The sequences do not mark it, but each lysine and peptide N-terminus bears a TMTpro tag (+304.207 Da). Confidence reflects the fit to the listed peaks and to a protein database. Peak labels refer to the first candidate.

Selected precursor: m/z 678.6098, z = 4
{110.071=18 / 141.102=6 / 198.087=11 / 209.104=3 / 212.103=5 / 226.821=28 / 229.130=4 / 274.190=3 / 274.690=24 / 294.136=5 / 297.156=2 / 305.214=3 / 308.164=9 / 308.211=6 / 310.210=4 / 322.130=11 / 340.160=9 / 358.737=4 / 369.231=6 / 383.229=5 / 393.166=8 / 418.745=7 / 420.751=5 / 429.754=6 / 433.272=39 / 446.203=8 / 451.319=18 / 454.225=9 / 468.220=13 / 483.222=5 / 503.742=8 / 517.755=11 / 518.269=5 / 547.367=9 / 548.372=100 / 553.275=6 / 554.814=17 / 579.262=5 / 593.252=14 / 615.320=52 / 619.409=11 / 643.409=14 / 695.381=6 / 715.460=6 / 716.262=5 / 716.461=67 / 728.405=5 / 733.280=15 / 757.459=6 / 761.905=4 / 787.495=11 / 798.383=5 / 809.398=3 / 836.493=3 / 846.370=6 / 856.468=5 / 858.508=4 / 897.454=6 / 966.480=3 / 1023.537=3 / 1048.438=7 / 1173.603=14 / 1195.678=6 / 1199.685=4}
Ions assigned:
y4+ 518.269
y5+ +P 615.320
y5++ 308.164
y6+ +I 728.405
y7+ +Q 856.468
y10+ +PGY 1173.603
b1+ +Q 433.272
b3+ +PI 643.409
b4+ +N 757.459
b5+ +T 858.508
b8+ +LNN 1199.685
PNQ internal 340.160
QPGY internal 446.203
cleaved tag 305.214
Candidate peptides:
1. QPINTLNNPNQPGYQIPSQQR (confidence 99%)
Calculated monoisotopic mass: 2710.4112 Da
Cleavages seen: 10 of 20
Residues whose order the peaks leave open: P2-I3, L6-N8, P9-Q11, P12-Y14, S18-R21

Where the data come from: The protease used was trypsin. The peptides were measured on Orbitrap Fusion Lumos.